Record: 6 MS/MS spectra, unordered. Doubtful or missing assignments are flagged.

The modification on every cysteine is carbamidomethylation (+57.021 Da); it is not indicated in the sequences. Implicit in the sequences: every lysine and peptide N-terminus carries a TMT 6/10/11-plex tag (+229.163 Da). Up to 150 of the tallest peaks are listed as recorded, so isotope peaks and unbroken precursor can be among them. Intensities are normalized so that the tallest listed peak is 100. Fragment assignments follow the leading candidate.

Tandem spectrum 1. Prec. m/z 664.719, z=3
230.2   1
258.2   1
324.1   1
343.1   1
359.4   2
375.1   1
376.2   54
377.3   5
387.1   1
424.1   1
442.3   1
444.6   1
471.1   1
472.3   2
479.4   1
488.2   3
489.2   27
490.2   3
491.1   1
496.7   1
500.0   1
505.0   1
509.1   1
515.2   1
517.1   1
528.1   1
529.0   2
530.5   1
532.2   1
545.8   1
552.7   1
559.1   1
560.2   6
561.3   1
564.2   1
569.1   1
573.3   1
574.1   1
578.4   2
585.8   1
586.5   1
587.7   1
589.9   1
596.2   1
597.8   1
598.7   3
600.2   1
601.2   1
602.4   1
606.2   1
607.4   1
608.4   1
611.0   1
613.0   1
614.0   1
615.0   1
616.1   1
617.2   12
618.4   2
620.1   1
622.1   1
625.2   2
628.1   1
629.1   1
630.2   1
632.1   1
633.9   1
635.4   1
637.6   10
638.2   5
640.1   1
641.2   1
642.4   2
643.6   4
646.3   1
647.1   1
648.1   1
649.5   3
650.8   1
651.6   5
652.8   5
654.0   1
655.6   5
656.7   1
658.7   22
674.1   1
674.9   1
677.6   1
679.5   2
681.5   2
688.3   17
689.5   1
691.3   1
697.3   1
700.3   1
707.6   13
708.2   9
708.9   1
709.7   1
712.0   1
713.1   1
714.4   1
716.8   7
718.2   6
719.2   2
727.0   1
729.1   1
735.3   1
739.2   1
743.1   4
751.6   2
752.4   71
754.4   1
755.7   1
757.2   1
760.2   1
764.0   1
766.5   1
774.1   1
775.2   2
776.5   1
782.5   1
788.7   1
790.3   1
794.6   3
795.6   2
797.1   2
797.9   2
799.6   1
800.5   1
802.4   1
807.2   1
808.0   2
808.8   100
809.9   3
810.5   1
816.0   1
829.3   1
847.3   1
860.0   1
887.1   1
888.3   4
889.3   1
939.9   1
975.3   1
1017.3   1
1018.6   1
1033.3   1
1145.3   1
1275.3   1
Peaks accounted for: 376.2 is y1+; 377.3 is y1+ 13C; 488.2 is y7++; 489.2 is y2+; 490.2 is y2+ 13C; 560.2 is y3+; 561.3 is y3+ 13C; 617.2 is y4+; 618.4 is y4+ 13C; 637.6 is b9++; 658.7 is precursor-H2O+++; 688.3 is b10++; 707.6 is b11-H2O++; 716.8 is b11++; 718.2 is y5+; 719.2 is y5+ 13C; 752.4 is b12++; 775.2 is b5+; 808.8 is b13++; 888.3 is b6+; 889.3 is b6+ 13C
Leading candidate: EGVFIIEQETGAIK
Confidence: confident
Taxon: Mus musculus

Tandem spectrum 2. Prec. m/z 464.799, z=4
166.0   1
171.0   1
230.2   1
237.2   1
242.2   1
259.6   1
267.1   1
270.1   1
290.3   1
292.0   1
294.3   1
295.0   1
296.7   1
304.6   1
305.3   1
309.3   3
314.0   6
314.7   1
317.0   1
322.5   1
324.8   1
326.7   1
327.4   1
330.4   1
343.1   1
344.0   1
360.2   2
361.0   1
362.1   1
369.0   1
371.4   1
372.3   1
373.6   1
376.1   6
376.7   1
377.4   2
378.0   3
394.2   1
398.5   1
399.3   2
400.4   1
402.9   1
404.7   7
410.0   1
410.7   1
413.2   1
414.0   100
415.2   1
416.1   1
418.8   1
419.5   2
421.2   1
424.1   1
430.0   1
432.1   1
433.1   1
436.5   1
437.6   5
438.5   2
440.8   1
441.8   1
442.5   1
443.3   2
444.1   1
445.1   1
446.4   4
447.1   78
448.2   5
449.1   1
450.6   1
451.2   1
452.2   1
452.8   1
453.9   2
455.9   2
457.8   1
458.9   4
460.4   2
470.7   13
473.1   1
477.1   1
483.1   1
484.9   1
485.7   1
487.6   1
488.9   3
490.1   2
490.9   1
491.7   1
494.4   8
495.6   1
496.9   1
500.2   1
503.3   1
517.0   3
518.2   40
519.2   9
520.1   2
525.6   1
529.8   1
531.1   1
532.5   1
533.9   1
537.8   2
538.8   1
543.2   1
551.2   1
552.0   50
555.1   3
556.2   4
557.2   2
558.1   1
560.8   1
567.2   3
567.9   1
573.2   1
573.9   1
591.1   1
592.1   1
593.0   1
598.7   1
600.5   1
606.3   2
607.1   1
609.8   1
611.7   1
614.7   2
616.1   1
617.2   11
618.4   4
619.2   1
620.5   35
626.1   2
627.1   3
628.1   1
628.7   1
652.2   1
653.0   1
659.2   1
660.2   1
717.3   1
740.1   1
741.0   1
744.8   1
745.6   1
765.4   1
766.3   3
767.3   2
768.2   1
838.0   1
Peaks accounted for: 309.3 is y4++; 376.1 is y1+; 414.0 is b7+++; 447.1 is y2+; 448.2 is y2+ 13C; 460.4 is precursor-H2O++++; 470.7 is b9+++; 518.2 is y3+; 519.2 is y3+ 13C; 552.0 is b6++; 617.2 is y4+; 618.4 is y4+ 13C; 620.5 is b7++
Leading candidate: KGFTPLHVAAK
Confidence: fairly confident

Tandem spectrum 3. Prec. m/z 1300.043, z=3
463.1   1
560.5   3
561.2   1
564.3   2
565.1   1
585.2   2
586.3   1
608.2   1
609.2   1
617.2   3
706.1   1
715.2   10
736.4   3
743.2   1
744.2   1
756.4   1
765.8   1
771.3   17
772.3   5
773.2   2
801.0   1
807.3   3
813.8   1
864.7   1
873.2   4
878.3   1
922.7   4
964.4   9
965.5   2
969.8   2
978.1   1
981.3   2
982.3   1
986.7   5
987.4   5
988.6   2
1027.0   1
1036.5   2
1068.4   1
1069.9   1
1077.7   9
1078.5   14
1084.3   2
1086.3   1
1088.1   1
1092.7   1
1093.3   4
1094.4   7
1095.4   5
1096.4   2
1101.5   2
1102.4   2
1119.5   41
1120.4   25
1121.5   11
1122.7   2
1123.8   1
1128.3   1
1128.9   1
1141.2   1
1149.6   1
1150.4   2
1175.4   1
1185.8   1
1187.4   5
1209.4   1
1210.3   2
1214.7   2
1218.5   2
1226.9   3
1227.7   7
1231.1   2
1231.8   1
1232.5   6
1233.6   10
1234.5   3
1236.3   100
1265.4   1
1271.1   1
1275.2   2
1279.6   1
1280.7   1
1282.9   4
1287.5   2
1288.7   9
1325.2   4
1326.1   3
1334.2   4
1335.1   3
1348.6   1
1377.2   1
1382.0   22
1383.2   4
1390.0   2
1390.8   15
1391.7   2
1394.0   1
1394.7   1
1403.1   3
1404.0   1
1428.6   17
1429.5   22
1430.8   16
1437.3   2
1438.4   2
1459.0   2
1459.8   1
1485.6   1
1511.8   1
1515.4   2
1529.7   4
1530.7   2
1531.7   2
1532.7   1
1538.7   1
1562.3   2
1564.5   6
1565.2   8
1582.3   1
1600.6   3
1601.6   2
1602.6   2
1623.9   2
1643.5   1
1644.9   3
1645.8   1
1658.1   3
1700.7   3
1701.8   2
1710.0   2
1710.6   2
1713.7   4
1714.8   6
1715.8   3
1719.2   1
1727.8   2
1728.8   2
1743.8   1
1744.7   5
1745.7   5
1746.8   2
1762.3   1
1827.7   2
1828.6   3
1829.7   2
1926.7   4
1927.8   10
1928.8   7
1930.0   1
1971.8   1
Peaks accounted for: 564.3 is y3+; 715.2 is y13++; 736.4 is y5+; 771.3 is b5+; 772.3 is b5+ 13C; 807.3 is y6+; 873.2 is y16++; 922.7 is y17++; 964.4 is b7-NH3+; 986.7 is y18++; 1077.7 is b17++; 1093.3 is y20++; 1094.4 is b8+; 1095.4 is b8+ 13C; 1102.4 is y10-NH3+; 1119.5 is y10+; 1120.4 is y10+ 13C; 1232.5 is y11+; 1428.6 is y13+; 1429.5 is b24-H2O++; 1459.0 is y26++; 1529.7 is y14+; 1530.7 is y14+ 13C; 1564.5 is y28++; 1600.6 is b12+; 1601.6 is b12+ 13C; 1713.7 is b13+; 1744.7 is y16+; 1745.7 is y16+ 13C; 1926.7 is b15+
Leading candidate: VQGAWPLIDNNYLNVQVTNTPVLPGSAATATSK
Confidence: confident
Taxon: Mus musculus

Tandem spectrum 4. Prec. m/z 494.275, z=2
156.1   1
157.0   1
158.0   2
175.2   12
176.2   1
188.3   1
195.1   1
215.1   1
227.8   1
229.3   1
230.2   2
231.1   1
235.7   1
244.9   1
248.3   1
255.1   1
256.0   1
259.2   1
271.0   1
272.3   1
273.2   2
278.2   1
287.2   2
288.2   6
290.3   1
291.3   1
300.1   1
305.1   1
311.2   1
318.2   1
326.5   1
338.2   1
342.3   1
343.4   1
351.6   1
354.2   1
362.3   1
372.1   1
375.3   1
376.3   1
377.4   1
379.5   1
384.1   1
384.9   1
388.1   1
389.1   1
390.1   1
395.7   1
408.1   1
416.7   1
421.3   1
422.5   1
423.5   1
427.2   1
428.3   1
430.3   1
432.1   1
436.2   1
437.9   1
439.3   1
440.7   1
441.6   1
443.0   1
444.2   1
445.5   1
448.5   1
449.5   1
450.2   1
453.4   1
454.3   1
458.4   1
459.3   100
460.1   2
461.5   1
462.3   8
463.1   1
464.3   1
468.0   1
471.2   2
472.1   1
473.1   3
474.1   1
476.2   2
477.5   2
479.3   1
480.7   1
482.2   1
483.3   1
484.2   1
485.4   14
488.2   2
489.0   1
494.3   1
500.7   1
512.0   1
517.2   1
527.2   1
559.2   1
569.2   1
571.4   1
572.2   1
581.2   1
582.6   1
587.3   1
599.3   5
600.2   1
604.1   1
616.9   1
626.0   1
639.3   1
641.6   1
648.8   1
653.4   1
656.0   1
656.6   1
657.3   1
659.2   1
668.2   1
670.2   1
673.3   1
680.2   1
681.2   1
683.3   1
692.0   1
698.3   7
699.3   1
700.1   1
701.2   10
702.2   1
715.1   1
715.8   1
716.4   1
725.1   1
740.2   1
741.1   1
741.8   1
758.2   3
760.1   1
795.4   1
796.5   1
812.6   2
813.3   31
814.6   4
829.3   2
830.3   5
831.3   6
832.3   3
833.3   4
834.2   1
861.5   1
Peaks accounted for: 175.2 is y1+; 471.2 is b3+; 472.1 is b3+ 13C; 485.4 is precursor-H2O++; 599.3 is b4+; 600.2 is b4+ 13C; 698.3 is b5+; 699.3 is b5+ 13C; 701.2 is y6+; 702.2 is y6+ 13C; 813.3 is b6+
Leading candidate: GPSQVDR
Confidence: confident
Taxon: Mus musculus

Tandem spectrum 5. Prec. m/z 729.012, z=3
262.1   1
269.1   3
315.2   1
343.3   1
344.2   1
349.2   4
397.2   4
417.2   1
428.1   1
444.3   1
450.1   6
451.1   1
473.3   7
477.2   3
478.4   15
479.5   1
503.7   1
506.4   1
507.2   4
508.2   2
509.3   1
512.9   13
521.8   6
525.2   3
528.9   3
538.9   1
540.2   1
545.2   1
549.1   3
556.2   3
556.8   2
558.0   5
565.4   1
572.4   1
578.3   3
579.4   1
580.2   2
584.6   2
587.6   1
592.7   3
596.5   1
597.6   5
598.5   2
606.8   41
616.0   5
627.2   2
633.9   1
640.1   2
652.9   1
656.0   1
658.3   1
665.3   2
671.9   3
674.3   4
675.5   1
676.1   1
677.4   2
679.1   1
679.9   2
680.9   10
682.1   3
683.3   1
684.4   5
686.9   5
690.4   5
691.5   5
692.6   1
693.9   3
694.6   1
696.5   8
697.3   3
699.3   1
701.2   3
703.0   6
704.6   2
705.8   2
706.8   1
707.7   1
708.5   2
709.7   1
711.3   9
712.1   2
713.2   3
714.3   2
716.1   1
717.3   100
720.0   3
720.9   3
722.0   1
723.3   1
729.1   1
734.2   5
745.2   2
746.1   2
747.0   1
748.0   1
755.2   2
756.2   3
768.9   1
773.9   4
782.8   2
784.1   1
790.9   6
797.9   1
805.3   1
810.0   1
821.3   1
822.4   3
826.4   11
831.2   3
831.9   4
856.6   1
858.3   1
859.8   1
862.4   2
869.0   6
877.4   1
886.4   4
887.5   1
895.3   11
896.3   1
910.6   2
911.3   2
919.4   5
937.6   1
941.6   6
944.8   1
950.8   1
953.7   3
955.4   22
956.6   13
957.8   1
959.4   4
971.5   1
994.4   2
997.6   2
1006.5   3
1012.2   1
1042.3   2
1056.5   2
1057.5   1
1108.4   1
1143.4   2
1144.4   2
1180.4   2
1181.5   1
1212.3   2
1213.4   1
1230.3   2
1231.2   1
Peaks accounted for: 397.2 is b1+; 478.4 is y8++; 528.9 is y9++; 606.8 is b10-H2O++; 671.9 is b12-H3PO4++; 674.3 is y5+; 895.3 is y17++; 955.4 is y8+; 956.6 is y8+ 13C
Leading candidate: S(+79.97)PSDSSTASTPIAEQIER
Confidence: leaning
Close rivals: SPSDSS(+79.97)TASTPIAEQIER, doubtful; SPS(+79.97)DSSTASTPIAEQIER, doubtful; SPSDS(+79.97)STASTPIAEQIER, doubtful
Taxon: Mus musculus

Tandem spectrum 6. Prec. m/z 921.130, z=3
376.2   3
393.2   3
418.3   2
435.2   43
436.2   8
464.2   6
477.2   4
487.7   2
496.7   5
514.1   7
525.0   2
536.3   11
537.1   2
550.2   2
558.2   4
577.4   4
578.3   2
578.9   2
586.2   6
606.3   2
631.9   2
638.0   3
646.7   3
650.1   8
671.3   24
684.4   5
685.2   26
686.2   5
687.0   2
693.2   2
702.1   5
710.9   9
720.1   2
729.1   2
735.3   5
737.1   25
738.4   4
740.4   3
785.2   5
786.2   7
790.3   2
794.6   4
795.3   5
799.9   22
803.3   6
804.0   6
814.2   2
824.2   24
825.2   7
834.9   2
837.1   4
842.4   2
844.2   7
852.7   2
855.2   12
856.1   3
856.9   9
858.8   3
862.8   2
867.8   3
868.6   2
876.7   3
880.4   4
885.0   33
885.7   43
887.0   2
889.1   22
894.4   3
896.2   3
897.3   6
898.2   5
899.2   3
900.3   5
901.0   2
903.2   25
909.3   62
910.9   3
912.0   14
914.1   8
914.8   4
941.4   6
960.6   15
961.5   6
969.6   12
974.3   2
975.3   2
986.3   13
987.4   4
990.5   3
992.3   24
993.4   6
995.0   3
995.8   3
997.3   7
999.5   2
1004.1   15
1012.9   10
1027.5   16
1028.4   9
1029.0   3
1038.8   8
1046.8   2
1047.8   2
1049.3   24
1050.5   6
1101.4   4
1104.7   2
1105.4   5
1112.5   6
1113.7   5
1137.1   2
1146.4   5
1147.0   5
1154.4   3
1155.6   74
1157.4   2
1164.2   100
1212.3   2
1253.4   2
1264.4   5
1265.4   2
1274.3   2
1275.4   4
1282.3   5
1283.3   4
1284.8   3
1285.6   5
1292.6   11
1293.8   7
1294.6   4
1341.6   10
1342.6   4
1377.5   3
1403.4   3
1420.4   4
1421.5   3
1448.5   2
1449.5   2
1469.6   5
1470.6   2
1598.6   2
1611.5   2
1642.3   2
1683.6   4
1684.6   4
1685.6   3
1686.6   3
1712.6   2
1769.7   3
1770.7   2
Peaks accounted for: 435.2 is y3+; 436.2 is y3+ 13C; 536.3 is y4+; 537.1 is y4+ 13C; 558.2 is a3+; 586.2 is b3+; 646.7 is y12++; 650.1 is y5+; 671.3 is b9++; 685.2 is b4+; 686.2 is b4+ 13C; 710.9 is y13++; 737.1 is y6+; 786.2 is b5+; 799.9 is b11++; 824.2 is y7+; 825.2 is y7+ 13C; 856.9 is b12++; 867.8 is y15++; 885.7 is b13++; 960.6 is b15-H2O++; 969.6 is b15++; 974.3 is y9-H2O+; 992.3 is y9+; 993.4 is y9+ 13C; 1004.1 is b16-H2O++; 1012.9 is b16++; 1027.5 is b7+; 1028.4 is b7+ 13C; 1049.3 is y10+; 1050.5 is y10+ 13C; 1155.6 is b8+; 1164.2 is b19++; 1292.6 is y12+; 1293.8 is y12+ 13C; 1341.6 is b9+; 1342.6 is b9+ 13C; 1420.4 is y13+; 1421.5 is y13+ 13C; 1469.6 is b10+; 1470.6 is b10+ 13C; 1598.6 is b11+; 1712.6 is b12+; 1769.7 is b13+; 1770.7 is b13+ 13C
Leading candidate: DQLVTQLQWQENGPASSNTPYR
Confidence: confident
Taxon: Mus musculus

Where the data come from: Derived from Mus musculus. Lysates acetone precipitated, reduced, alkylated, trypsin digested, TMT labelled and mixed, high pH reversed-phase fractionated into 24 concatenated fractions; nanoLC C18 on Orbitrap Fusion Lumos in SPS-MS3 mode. The protein sample was treated with trypsin for digestion. Peptide fragmentation: CID. The fragment scans are low resolution (about ±0.5 m/z).